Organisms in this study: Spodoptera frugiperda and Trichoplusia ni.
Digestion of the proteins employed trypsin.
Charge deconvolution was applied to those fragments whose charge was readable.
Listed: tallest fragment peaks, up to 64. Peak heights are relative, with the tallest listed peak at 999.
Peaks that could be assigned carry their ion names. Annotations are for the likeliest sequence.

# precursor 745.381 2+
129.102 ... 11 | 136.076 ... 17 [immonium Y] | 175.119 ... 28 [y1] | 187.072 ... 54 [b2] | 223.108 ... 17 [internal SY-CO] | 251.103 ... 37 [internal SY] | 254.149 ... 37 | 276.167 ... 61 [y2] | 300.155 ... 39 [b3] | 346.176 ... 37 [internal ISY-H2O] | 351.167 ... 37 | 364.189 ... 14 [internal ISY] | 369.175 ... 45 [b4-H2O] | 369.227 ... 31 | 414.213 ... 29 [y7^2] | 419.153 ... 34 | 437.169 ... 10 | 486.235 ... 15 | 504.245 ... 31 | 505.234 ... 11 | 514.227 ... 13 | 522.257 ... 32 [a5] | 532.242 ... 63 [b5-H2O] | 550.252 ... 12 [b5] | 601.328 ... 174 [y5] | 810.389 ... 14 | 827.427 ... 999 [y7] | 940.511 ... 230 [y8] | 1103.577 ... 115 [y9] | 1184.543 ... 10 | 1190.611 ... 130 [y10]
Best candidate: EGISYLPEPVETR (confidence 99%)
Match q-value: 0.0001
Organism: Trichoplusia ni
Precursor neutral mass: 1488.747 Da
Order not shown by the fragments: E1-G2, P7-E8, P9-E11